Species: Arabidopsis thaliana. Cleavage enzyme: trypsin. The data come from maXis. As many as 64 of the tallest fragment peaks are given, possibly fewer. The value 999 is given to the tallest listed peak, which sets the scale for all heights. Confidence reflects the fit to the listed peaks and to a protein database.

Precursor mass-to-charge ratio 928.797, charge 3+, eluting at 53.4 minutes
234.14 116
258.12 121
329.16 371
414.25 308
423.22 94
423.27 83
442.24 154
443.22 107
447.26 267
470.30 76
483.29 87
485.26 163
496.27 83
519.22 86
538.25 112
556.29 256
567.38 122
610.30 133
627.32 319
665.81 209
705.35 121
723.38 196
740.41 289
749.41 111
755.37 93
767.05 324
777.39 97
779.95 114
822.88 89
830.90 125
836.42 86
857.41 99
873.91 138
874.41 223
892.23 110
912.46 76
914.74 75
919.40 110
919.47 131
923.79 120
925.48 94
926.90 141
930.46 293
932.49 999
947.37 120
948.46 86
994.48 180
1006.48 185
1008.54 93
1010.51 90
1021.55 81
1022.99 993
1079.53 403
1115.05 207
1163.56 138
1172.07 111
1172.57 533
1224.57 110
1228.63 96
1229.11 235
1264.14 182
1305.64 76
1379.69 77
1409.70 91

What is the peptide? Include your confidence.
WAAINAIGQLSTDLGPDLQNQHHER (98%)

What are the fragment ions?
258.12 -> b(2)+ | 329.16 -> b(3)+ | 414.25 -> a(4)+ | 442.24 -> b(4)+ | 556.29 -> b(5)+ | 610.30 -> b(6)-NH3+ | 627.32 -> b(6)+ | 665.81 -> y(11)++ | 723.38 -> b(7)-NH3+ | 740.41 -> b(7)+ | 873.91 -> y(15)++ | 874.41 -> y(15)++ iso1 | 925.48 -> b(9)+ | 930.46 -> y(16)++ | 994.48 -> y(17)++ | 1021.55 -> b(10)-NH3+ | 1022.99 -> y(18)++ | 1079.53 -> y(19)++ | 1115.05 -> y(20)++ | 1163.56 -> y(21)-NH3++ | 1172.07 -> y(21)++ | 1172.57 -> b(22)++ | 1264.14 -> y(23)++ | 1305.64 -> b(24)++